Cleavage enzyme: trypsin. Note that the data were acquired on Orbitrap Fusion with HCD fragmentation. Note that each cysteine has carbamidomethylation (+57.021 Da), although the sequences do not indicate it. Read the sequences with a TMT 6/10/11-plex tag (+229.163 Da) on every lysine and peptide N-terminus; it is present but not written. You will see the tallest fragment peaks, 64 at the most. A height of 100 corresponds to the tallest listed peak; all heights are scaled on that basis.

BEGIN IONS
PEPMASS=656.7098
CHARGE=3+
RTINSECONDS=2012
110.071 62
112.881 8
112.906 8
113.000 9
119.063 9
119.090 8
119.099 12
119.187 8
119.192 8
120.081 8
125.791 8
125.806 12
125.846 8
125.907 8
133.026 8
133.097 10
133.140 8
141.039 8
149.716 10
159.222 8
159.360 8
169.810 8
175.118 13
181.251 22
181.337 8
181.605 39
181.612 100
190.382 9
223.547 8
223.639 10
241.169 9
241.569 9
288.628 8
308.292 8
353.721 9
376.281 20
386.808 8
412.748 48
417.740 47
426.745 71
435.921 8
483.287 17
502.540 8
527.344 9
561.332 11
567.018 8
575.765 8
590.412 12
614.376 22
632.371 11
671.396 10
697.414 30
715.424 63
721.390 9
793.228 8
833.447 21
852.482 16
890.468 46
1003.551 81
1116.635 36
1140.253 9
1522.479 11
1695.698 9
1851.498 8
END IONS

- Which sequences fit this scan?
  PSISTHLLGSNASSVIR
Est. probability: 99%
Other contenders: none close

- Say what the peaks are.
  [(175.12, "y1"), (561.33, "y5"), (632.37, "y6"), (833.45, "y8"), (890.47, "y9"), (1003.55, "y10"), (1116.64, "y11"), (721.39, "y14 2+"), (527.34, "b3"), (614.38, "b4"), (715.42, "b5"), (852.48, "b6"), (426.75, "b6 2+"), (483.29, "b7 2+"), (697.41, "b5-H2O"), (417.74, "b6-H2O 2+"), (110.07, "imm(H)")]

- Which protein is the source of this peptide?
  Universal stress protein G (uspG, Q8XBT3), residues 116 to 132.